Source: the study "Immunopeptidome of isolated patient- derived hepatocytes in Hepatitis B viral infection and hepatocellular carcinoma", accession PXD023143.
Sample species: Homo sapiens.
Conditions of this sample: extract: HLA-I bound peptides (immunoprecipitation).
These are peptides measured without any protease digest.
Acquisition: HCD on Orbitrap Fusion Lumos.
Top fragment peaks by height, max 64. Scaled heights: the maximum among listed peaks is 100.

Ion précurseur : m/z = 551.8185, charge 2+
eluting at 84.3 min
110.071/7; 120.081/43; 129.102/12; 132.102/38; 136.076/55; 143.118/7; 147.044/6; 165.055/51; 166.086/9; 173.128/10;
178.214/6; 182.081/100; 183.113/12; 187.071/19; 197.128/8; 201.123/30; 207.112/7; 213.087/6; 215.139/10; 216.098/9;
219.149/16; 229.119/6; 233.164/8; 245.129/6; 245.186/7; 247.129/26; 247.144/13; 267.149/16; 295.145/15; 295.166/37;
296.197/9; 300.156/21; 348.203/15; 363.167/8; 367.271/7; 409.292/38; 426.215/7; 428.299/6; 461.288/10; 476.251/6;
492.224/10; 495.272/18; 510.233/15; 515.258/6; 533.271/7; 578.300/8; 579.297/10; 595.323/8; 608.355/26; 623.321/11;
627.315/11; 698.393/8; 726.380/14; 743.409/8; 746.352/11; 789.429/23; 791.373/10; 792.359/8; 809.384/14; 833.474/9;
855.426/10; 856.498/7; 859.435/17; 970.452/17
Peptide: VTIPIHFIY
P(correct): 0.80
Alternative assignments: VFLPIHITY (0.20)
Measured neutral mass: 1101.622 Da
Interpreted peaks for the leading candidate: 110.07 [imm. H], 120.08 [imm. F], 136.08 [imm. Y], 173.13 [a2], 182.08 [y1], 183.11 [b2-18], 201.12 [b2], 295.17 [y2], 296.20 [b3-18], 348.20 [int PIH], 461.29 [int IPIH], 495.27 [int PIHF], 579.30 [y4], 608.36 [int PIHFI], 789.43 [y6]